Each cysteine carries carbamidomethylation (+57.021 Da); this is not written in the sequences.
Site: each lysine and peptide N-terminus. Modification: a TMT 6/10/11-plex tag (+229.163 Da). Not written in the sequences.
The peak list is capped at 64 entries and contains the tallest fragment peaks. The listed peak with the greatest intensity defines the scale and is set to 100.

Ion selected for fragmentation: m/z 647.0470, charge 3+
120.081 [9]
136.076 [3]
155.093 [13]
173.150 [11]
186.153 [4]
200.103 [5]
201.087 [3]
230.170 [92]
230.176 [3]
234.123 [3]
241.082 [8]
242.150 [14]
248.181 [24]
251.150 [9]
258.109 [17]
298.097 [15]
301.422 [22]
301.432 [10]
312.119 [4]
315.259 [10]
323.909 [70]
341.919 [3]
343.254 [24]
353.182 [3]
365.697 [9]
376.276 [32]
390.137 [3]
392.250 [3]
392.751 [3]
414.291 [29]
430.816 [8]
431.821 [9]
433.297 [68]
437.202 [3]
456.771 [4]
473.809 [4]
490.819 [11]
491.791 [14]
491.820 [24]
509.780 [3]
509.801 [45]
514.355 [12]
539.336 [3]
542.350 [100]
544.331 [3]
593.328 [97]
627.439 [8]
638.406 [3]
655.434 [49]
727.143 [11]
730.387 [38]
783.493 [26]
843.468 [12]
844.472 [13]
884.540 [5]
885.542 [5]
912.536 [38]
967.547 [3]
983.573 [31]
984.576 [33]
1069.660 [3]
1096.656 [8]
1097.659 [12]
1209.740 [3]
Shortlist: {"IAQLQEALLHCGK": "very strong"}
Modified residues: only the fixed ones; Matched intensity: 68%; Bond coverage: 12 of 12; Protein: Microtubule-actin cross-linking factor 1, isoforms 6/7 (Macf1, Q69ZZ9); Protein positions: 1149-1161; Neutral mass: 1938.119 Da; Order taken from the database: none
Annotated peaks:
120.081 [9] <unknown>
136.076 [3] <unknown>
155.093 [13] <unknown>
173.150 [11] <unknown>
186.153 [4] <unknown>
200.103 [5] <int AQ>
201.087 [3] <int EA>
230.170 [92] <tag ion>
230.176 [3] <unknown>
234.123 [3] <unknown>
241.082 [8] <unknown>
242.150 [14] <int QL>
248.181 [24] <unknown>
251.150 [9] <int LH>
258.109 [17] <int QE>
298.097 [15] <int HC>
301.422 [22] <unknown>
301.432 [10] <unknown>
312.119 [4] <unknown>
315.259 [10] <a1>
323.909 [70] <unknown>
341.919 [3] <unknown>
343.254 [24] <b1>
353.182 [3] <unknown>
365.697 [9] <y4 2+>
376.276 [32] <y1>
390.137 [3] <unknown>
392.250 [3] <unknown>
392.751 [3] <unknown>
414.291 [29] <b2>
430.816 [8] <unknown>
431.821 [9] <unknown>
433.297 [68] <y2>
437.202 [3] <unknown>
456.771 [4] <unknown>
473.809 [4] <unknown>
490.819 [11] <unknown>
491.791 [14] <unknown>
491.820 [24] <unknown>
509.780 [3] <unknown>
509.801 [45] <unknown>
514.355 [12] <a3>
539.336 [3] <unknown>
542.350 [100] <b3>
544.331 [3] <unknown>
593.328 [97] <y3>
627.439 [8] <a4>
638.406 [3] <b4-NH3>
655.434 [49] <b4>
727.143 [11] <unknown>
730.387 [38] <y4>
783.493 [26] <b5>
843.468 [12] <y5>
844.472 [13] <unknown>
884.540 [5] <a6>
885.542 [5] <a6 isotope>
912.536 [38] <b6>
967.547 [3] <unknown>
983.573 [31] <b7>
984.576 [33] <b7 isotope>
1069.660 [3] <unknown>
1096.656 [8] <b8>
1097.659 [12] <unknown>
1209.740 [3] <b9>

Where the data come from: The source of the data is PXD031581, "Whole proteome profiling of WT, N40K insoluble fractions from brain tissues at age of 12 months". The analysed material came from Mus musculus. Sample conditions: run type: fraction series; material: hippocampus; time: 12 months of age; extract: RIPA-insoluble fraction (8 M urea, 2% SDS); tmt mix: wild type and N40K transgenic; fraction: 32. Protease for the digest: trypsin. The fragmentation method was HCD, and the measurements were made on Q Exactive HF.